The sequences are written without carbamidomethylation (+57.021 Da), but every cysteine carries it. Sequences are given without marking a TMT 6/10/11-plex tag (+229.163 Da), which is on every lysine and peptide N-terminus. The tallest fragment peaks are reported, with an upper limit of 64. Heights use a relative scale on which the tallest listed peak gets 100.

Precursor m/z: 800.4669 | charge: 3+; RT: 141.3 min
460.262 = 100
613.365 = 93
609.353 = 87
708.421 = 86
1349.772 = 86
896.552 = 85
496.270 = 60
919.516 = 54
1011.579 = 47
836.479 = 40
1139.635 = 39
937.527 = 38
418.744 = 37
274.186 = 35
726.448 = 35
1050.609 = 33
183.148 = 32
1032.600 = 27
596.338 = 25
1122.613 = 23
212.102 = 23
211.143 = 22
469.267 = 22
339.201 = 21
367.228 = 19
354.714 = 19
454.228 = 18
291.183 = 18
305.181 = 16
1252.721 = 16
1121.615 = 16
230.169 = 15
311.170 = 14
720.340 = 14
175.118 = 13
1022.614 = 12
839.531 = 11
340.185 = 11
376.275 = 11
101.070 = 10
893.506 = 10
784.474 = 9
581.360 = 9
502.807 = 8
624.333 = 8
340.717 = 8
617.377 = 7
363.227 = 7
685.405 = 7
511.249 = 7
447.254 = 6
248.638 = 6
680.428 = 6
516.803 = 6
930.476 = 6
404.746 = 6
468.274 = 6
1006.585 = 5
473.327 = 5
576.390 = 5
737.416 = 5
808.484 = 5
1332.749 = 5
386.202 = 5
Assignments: 460.262 [b6-H2O 2+], 613.365 [y5], 609.353 [b3], 708.421 [b4], 1349.772 [y12], 896.552 [y8], 496.270 [b2], 919.516 [b6-H2O], 1011.579 [y9], 836.479 [b5], 1139.635 [y10], 937.527 [b6], 418.744 [b5 2+], 274.186 [y2], 726.448 [y6], 1050.609 [b7], 183.148 [internal-LP-CO], 1032.600 [b7-H2O], 596.338 [y5-NH3], 1122.613 [y10-NH3], 211.143 [internal-LP], 469.267 [b6 2+], 339.201 [internal-PLQ], 367.228 [b1], 354.714 [b4 2+], 454.228 [internal-PLQD], 305.181 [b3 2+], 1252.721 [y11], 230.169 [cleaved tag], 175.118 [y1], 1022.614 [a7], 839.531 [y7], 340.185 [internal-PLE], 101.070 [imm Q], 581.360 [a3], 624.333 [internal-PLQDGL], 511.249 [internal-PLQDG], 248.638 [b2 2+], 680.428 [a4], 516.803 [b7-H2O 2+], 468.274 [a2], 808.484 [a5], 1332.749 [y12-NH3], 386.202 [y3-NH3]
Putative IDs:
1) HEIVQTLPLQDGLIPLEVR - firm
Modified residues: only the fixed ones | Elemental formula: C106[13C]4H184N27[15N]O31 | Explained intensity: 88% | Bonds covered: 16 of 18 | From protein: Methanethiol oxidase (SELENBP1, A0ABI7Z859) | Protein's organism: Felis catus | Measured neutral mass: 2398.379 Da | Order not fixed by the main ion series: P15-E17

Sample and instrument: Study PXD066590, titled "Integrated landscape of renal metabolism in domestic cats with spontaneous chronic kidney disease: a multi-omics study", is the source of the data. The origin of the sample is Felis catus. Sample details: material: kidney cortex. Proteins were subjected to digestion with trypsin. Instrument | Orbitrap Fusion Lumos.